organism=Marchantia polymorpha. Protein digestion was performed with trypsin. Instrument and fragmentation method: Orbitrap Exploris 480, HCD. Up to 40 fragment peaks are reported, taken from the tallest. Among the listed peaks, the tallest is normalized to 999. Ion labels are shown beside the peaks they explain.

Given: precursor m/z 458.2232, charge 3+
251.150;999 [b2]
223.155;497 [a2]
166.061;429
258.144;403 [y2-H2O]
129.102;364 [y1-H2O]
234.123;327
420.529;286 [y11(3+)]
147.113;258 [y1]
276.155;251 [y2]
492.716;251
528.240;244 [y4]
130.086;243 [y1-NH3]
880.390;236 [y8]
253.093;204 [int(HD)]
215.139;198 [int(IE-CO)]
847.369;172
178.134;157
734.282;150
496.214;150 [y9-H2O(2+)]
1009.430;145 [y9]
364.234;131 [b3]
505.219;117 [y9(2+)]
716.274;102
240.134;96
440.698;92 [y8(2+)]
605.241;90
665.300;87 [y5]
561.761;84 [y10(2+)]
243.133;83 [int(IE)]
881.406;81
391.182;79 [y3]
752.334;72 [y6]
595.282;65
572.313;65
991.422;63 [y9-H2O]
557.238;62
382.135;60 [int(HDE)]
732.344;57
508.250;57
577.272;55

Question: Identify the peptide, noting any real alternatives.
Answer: LHIEGASHHDEK - 99%